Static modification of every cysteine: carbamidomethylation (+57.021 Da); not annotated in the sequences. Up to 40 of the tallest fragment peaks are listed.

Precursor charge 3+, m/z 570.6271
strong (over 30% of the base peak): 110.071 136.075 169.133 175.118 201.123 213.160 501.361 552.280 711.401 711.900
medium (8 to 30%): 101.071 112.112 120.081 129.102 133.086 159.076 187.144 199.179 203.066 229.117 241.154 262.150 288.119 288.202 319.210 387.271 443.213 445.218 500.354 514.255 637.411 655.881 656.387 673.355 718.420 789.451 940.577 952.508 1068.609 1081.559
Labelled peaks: 175.118 = y1 | 262.150 = y2 | 718.420 = y5 | 789.451 = y6 | 952.508 = y7 | 1081.559 = y8 | 229.117 = b2 | 201.123 = a2 | 288.119 = int(TGE) | 136.075 = imm(Y)
Best candidate: DLTGELEYATK[+114.0429]ISR (0.99)
Modifications: a diglycine remnant of ubiquitin on K11; Formula: C73H120N20O27; Calculated mass: 1708.8632 Da; Mass error: -2.2 ppm; Matched intensity: 33%; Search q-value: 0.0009; Neutral mass: 1708.859 Da; Stretches of unproven order: D1-L2, T3-L6, T10-I12

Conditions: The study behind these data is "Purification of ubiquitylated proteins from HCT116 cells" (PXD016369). Organism of origin: Homo sapiens. Conditions of this sample: strain: HCT116; material: cells; health: colon carcinoma; treatment: untreated; dose: 0 M; time: 0 min; extract: di-Gly peptide enrichment of TUBE-captured ubiquitylated proteins. Digestion enzyme: trypsin. Spectrometer: Q Exactive.